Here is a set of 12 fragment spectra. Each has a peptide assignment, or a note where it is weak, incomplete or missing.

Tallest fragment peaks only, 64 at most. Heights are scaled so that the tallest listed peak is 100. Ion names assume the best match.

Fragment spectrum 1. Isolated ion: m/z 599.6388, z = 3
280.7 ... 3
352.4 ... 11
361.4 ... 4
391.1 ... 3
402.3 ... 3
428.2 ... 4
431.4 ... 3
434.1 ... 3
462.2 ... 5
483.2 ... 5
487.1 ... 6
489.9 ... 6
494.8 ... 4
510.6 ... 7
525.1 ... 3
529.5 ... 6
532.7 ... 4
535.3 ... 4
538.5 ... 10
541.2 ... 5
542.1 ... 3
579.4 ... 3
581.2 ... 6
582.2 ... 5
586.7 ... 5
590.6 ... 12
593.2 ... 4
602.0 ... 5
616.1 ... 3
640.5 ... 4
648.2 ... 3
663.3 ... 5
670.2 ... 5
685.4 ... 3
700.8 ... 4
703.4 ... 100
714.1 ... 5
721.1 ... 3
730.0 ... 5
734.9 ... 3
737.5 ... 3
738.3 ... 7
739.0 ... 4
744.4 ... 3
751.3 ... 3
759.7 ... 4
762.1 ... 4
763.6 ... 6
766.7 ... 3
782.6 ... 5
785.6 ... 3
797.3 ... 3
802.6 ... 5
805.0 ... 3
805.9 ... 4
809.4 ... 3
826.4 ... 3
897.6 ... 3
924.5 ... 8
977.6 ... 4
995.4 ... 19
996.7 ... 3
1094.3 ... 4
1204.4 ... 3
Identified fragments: 703.4 y7, 352.4 y7++, 805.0 y16++, 738.3 b7, 924.5 b9, 995.4 b10, 685.4 y7-H2O, 590.6 b13-H3PO4++
Interpretation: STS[Phospho]VVLAEGAVPSVVSSK - 0.55; else S[Phospho]TSVVLAEGAVPSVVSSK - 0.30; else ST[Phospho]SVVLAEGAVPSVVSSK - 0.05

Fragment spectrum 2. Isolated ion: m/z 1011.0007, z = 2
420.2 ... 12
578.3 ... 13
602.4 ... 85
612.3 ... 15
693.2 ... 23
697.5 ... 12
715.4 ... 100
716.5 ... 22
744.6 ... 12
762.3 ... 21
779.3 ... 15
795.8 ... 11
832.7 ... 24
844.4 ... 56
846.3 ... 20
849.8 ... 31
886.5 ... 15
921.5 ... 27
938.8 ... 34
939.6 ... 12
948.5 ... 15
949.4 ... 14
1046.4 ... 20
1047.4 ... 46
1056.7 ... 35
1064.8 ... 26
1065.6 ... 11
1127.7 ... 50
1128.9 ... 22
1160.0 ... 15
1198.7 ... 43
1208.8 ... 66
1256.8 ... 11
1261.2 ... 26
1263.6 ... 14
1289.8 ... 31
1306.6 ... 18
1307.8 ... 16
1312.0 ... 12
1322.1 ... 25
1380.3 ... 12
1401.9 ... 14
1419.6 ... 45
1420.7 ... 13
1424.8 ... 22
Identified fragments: 602.4 y6, 715.4 y7, 844.4 y8, 1056.7 y10, 1127.7 y11, 1198.7 y12, 1424.8 y14, 1306.6 b13, 697.5 y7-H2O, 612.3 b7-H3PO4, 693.2 b7-NH3, 948.5 b10-NH3, 1208.8 b13-H3PO4, 716.5 y7 M+1, 1128.9 y11 M+1
Interpretation: S[Phospho]NSGGNLLAAVLELPTAEGK - 0.60; else SNS[Phospho]GGNLLAAVLELPTAEGK - 0.25

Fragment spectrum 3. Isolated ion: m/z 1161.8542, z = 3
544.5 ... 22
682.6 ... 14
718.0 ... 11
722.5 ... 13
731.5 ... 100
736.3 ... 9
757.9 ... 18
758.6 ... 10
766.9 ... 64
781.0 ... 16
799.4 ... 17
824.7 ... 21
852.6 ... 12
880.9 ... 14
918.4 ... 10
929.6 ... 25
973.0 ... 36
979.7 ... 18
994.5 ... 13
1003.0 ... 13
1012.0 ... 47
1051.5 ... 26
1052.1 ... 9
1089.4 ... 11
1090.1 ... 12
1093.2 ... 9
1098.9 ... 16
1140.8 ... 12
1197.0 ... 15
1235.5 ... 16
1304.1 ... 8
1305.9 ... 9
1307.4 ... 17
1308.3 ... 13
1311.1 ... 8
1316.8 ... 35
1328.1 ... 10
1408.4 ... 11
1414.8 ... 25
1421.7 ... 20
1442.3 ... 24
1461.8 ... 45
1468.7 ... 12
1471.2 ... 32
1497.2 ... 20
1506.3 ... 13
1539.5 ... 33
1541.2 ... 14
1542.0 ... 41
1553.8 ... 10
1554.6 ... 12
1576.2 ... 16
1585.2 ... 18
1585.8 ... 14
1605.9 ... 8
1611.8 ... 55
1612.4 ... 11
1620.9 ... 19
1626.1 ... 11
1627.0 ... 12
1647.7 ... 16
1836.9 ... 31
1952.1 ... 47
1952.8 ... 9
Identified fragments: 544.5 y6, 799.4 y9, 1235.5 y13, 1461.8 y15, 731.5 y15++, 766.9 y16++, 824.7 y17++, 929.6 y19++, 973.0 y20++, 1316.8 y26++, 1539.5 b13, 1836.9 b16, 1952.1 b17, 1012.0 b18++, 1506.3 b28++, 1542.0 b29++, 1585.2 b30++, 718.0 y16-H3PO4++, 1421.7 b27-H3PO4++, 1611.8 b31-H2O++, 852.6 b7 or y10-H2O, 880.9 y18++ or y19-H3PO4++, 1051.5 y21++ or b19-H2O++, 1647.7 y17 or y32++
Interpretation: [Acetyl]-M[Oxidation]DLLASYGDDEDRSPLDAPES[Phospho]PTAAAIAASAPK - 0.90; else [Acetyl]-M[Oxidation]DLLASYGDDEDRSPLDAPESPT[Phospho]AAAIAASAPK - 0.10

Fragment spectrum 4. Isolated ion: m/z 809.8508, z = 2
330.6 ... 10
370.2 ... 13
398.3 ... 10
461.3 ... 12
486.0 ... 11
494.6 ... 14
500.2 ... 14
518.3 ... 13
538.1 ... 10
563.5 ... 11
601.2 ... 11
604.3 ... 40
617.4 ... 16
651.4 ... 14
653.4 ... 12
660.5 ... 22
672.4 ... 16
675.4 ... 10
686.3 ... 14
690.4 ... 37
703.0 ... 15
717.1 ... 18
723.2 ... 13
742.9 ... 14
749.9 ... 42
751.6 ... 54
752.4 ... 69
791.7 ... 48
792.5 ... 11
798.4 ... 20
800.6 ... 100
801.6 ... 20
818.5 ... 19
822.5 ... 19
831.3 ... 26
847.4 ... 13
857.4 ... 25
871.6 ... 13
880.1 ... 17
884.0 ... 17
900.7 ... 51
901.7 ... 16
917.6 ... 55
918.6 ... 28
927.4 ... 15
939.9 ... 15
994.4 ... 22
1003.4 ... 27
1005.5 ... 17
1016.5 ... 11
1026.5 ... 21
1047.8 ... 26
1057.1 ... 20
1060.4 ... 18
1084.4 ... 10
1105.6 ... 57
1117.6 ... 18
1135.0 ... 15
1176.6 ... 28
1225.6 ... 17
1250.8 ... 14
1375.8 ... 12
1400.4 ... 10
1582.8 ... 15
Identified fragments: 461.3 y5, 518.3 y6, 690.4 y8, 818.5 y9, 917.6 y10, 1105.6 y12, 617.4 y13++, 672.4 y8-H2O, 604.3 b6-H3PO4, 831.3 b8-H3PO4, 1003.4 b10-H3PO4, 1084.4 b10-NH3, 1117.6 b12-H3PO4, 800.6 p-H2O++, 918.6 y10 M+1
Interpretation: MS[Phospho]SQGMVQTAGGSAVK - 0.75; else MSS[Phospho]QGMVQTAGGSAVK - 0.20

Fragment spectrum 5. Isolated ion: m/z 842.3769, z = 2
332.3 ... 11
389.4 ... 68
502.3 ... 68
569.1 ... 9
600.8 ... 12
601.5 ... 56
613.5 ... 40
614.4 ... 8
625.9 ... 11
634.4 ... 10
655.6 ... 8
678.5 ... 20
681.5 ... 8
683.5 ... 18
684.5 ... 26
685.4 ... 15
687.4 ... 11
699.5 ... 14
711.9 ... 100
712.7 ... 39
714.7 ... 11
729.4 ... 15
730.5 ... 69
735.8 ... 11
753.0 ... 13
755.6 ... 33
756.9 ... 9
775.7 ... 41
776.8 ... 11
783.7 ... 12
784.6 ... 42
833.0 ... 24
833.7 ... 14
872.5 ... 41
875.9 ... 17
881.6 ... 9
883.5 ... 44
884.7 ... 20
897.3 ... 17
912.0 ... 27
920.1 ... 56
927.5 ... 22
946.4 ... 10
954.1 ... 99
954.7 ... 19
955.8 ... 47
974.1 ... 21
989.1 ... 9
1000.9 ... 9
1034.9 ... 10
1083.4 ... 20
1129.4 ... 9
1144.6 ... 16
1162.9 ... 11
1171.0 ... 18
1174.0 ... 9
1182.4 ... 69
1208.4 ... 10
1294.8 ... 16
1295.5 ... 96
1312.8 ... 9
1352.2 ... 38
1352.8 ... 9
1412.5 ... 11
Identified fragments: 332.3 y3, 389.4 y4, 502.3 y5, 601.5 y6, 730.5 y7, 872.5 y9, 883.5 b8, 1083.4 b10, 1182.4 b11, 1295.5 b12, 833.7 p-H2O++, 884.7 b8 M+1
Interpretation: [Acetyl]-AVTS[Phospho]DTDAAEVIGNAK - 0.55; else [Acetyl]-AVT[Phospho]SDTDAAEVIGNAK - 0.25; else [Acetyl]-AVTSDT[Phospho]DAAEVIGNAK - 0.20

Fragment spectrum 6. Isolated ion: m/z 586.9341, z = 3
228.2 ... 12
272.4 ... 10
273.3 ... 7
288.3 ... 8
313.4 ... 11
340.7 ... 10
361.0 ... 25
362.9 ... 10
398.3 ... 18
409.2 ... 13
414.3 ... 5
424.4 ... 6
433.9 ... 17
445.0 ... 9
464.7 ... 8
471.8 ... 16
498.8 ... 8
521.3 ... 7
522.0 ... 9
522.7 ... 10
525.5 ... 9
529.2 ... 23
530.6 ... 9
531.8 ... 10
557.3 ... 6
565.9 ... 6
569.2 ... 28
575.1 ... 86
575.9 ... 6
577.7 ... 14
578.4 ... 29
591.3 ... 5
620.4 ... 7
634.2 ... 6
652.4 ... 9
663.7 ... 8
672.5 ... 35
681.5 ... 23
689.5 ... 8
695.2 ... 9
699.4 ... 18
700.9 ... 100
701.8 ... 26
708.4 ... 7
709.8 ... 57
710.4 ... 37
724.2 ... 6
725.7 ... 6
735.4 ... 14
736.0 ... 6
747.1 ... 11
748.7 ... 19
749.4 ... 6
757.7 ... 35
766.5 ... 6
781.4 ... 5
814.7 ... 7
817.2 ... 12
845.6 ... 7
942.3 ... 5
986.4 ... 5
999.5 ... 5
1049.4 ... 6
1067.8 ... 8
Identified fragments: 272.4 y2, 817.2 y7, 409.2 y7++, 445.0 y8++, 530.6 y10++, 681.5 y13++, 709.8 y14++, 766.5 y15++, 228.2 b3, 398.3 b5, 699.4 b8, 999.5 b12, 575.1 y5-H3PO4, 288.3 y5-H3PO4++, 672.5 y13-H2O++, 700.9 y14-H2O++, 578.4 b14-H3PO4++, 695.2 b16-H3PO4++, 735.4 b16-H2O++, 575.9 y5-H3PO4 M+1
Interpretation: AGVLGPGFTAAGSS[Phospho]SM[Oxidation]PR - 0.40; else AGVLGPGFTAAGSSS[Phospho]M[Oxidation]PR - 0.40; else AGVLGPGFTAAGS[Phospho]SSM[Oxidation]PR - 0.20

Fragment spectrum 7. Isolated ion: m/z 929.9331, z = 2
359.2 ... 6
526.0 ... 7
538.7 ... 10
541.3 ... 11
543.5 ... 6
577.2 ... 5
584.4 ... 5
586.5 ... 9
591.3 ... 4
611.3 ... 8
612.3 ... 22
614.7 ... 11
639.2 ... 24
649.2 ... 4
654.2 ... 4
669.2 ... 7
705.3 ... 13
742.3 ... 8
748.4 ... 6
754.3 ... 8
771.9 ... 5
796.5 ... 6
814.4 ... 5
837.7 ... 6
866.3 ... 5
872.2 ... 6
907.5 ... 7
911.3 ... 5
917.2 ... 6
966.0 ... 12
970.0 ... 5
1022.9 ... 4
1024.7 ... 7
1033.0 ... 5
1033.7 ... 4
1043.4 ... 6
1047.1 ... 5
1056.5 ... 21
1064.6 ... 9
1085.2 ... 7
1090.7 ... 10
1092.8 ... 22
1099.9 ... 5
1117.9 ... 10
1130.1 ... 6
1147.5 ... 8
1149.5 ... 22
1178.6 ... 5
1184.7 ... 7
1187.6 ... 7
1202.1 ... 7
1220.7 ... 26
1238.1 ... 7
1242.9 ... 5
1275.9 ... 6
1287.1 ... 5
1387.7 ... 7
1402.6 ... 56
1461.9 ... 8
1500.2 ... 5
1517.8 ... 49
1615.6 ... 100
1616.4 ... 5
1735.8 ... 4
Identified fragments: 359.2 y3, 639.2 y5, 1149.5 b12, 1220.7 b13, 1615.6 b16, 541.3 y5-H3PO4, 612.3 y6-H3PO4, 796.5 y8-H3PO4, 1043.4 y9-H2O, 1064.6 y10-H3PO4, 1402.6 b15-H3PO4, 1517.8 b16-H3PO4, 669.2 a8
Interpretation: AVAAAEAITS[Phospho]ALAS[Phospho]LDPK - 0.50; else AVAAAEAIT[Phospho]SALAS[Phospho]LDPK - 0.40

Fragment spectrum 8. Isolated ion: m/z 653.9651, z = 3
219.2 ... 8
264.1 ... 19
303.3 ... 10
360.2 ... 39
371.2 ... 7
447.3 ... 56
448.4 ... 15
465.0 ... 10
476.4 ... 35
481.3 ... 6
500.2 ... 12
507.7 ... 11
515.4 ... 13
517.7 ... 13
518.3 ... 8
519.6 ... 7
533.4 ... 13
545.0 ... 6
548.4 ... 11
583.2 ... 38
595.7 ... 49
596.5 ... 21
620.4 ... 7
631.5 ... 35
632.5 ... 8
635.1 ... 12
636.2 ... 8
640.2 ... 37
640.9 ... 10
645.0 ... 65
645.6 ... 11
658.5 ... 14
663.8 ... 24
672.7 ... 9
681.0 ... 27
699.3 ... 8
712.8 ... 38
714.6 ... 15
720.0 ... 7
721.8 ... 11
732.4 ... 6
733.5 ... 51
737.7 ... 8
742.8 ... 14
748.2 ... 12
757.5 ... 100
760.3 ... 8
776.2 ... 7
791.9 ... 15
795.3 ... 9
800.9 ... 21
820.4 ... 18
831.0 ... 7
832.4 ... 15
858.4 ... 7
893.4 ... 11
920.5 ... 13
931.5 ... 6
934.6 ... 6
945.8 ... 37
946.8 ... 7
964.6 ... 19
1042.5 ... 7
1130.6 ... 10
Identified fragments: 303.3 y3, 360.2 y4, 447.3 y5, 518.3 y6, 631.5 y7, 732.4 y8, 465.0 y10++, 548.4 y11++, 640.2 y13++, 795.3 y15++, 371.2 b4, 721.8 b13++, 757.5 b14++, 800.9 b15++, 893.4 b18++, 500.2 y6-H2O, 760.3 b7-H2O, 934.6 b9-H3PO4, 507.7 b9-H2O++, 1130.6 b11-H3PO4, 672.7 b13-H3PO4++, 712.8 b13-H2O++, 791.9 b15-H2O++, 820.4 b16-H2O++, 448.4 y5 M+1, 632.5 y7 M+1
Interpretation: ASLVT[Phospho]EPSS[Phospho]PVTLASGGAR - 0.65; else AS[Phospho]LVTEPSS[Phospho]PVTLASGGAR - 0.20; else ASLVT[Phospho]EPS[Phospho]SPVTLASGGAR - 0.05

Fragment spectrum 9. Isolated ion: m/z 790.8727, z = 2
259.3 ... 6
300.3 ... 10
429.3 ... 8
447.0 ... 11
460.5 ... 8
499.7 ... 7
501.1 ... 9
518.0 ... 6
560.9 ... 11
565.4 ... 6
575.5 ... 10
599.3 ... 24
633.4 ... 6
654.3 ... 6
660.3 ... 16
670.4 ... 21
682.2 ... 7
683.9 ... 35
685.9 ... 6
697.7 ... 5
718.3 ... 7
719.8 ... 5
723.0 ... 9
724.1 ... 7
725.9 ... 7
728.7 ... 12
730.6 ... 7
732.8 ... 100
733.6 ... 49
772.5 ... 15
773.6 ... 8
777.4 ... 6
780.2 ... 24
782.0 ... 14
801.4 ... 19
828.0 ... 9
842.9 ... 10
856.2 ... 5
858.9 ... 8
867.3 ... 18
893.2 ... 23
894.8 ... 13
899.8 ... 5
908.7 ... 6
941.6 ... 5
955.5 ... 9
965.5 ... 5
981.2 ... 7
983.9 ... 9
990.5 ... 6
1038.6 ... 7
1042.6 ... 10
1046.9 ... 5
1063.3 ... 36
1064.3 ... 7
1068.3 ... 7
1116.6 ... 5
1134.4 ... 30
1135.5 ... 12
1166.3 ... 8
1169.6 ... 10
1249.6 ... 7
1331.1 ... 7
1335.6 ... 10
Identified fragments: 599.3 y5, 780.2 y6, 893.2 y7, 1063.3 y9, 1134.4 y10, 447.0 b4, 518.0 b5, 801.4 b8, 1166.3 b11, 501.1 y5-H3PO4, 682.2 y6-H3PO4, 965.5 y9-H3PO4, 1116.6 y10-H2O, 1335.6 y13-H3PO4, 429.3 b4-H2O, 670.4 b7-H2O, 955.5 b10-H3PO4, 1169.6 b12-H3PO4, 1249.6 b12-H2O, 660.3 a7, 782.0 p-H2O++, 1064.3 y9 M+1, 1135.5 y10 M+1
Interpretation: FGLEAGLLT[Phospho]ALTS[Phospho]K - 0.65; else FGLEAGLLT[Phospho]ALT[Phospho]SK - 0.25; else FGLEAGLLTALT[Phospho]S[Phospho]K - 0.05

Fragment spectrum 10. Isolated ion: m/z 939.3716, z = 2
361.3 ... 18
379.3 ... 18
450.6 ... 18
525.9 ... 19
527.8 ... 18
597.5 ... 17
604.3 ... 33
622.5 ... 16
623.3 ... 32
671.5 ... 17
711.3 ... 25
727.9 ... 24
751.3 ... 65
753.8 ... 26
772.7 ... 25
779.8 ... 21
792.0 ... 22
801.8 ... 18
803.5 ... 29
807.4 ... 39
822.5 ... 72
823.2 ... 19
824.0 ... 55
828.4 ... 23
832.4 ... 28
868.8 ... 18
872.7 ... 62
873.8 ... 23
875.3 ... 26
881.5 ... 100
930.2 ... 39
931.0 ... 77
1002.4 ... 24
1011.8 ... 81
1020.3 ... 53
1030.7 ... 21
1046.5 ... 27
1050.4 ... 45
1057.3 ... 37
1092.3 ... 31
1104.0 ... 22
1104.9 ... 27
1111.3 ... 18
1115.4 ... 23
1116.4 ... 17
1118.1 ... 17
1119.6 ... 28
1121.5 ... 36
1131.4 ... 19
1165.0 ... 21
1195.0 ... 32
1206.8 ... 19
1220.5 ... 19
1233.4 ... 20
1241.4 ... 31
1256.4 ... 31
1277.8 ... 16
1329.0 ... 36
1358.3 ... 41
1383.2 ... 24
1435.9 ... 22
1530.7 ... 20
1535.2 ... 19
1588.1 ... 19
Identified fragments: 379.3 y3, 622.5 y6, 751.3 y7, 822.5 y8, 1050.4 y10, 525.9 y10++, 1121.5 y11, 828.4 b7, 1256.4 b11, 361.3 y3-H2O, 930.2 p-H2O++
Interpretation: S[Phospho]TSS[Phospho]SFADLAETAAFGR - 0.15; else STSS[Phospho]S[Phospho]FADLAETAAFGR - 0.15; else S[Phospho]TS[Phospho]SSFADLAETAAFGR - 0.10; else STS[Phospho]S[Phospho]SFADLAETAAFGR - 0.10; else none of these - 0.50

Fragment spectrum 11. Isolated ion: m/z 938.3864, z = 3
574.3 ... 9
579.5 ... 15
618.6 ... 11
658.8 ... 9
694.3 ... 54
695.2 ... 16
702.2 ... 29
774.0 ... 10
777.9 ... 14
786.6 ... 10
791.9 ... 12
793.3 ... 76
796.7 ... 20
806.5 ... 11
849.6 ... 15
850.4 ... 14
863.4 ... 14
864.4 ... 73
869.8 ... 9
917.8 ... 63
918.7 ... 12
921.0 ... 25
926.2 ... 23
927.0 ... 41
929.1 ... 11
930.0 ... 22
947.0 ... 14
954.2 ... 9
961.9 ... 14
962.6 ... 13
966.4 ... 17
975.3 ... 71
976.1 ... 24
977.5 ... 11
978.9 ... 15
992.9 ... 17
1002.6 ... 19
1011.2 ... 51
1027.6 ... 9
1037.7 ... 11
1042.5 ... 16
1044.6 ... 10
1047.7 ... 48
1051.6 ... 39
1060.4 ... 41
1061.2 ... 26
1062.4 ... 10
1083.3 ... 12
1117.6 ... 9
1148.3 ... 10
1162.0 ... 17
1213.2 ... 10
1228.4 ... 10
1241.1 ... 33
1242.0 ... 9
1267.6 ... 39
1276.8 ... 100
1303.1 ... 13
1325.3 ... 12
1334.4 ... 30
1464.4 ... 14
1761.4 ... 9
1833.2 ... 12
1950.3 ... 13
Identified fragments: 579.5 y5, 694.3 y6, 793.3 y7, 864.4 y8, 977.5 y9, 917.8 y16++, 1047.7 y18++, 1083.3 y19++, 1162.0 y21++, 1464.4 b14, 975.3 b18++, 1011.2 b19++, 1060.4 b20++, 1241.1 b23++, 1276.8 b24++, 1334.4 b25++, 702.2 b8-H2O, 869.8 b17-H3PO4++, 966.4 b18-H2O++, 961.9 b19-H3PO4++, 1051.6 b20-H2O++, 1267.6 b24-H2O++, 1325.3 b25-H2O++, 695.2 y6 M+1
Interpretation: TASC[Carbamidomethyl]AGTAC[Carbamidomethyl]VNS[Phospho]FGDEQLAVDM[Oxidation]VADK - 0.90

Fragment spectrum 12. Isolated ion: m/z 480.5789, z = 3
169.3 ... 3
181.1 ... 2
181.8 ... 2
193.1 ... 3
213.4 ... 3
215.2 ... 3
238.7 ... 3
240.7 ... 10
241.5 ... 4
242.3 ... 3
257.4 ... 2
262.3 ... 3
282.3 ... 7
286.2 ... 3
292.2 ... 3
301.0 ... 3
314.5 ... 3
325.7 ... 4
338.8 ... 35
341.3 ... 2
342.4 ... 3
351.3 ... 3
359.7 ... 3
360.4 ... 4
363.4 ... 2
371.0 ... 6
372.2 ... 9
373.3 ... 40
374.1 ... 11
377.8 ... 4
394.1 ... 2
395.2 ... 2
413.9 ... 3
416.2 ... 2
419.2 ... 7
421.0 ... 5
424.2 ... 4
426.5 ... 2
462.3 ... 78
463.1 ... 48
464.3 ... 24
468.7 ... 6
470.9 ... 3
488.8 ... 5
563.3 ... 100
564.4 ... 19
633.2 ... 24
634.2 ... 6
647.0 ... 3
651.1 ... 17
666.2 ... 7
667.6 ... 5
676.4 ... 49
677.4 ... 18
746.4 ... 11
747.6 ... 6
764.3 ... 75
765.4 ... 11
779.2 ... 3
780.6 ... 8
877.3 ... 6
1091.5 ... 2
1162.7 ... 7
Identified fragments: 563.3 y5, 676.4 y6, 338.8 y6++, 169.3 b2, 651.1 b6, 764.3 b7, 488.8 b9++, 1091.5 b10, 1162.7 b11, 351.3 b4-H3PO4, 633.2 b6-H2O, 746.4 b7-H2O, 564.4 y5 M+1, 634.2 b6-H2O M+1, 677.4 y6 M+1, 765.4 b7 M+1
Interpretation: APS[Phospho]ITTLIVDAMK - 0.85; else APSIT[Phospho]TLIVDAMK - 0.10

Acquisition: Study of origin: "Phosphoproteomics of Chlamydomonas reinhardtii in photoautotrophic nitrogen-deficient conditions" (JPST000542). Digested with trypsin. The spectra were recorded on LTQ Orbitrap. Expect fragment mass errors of up to 0.5 m/z.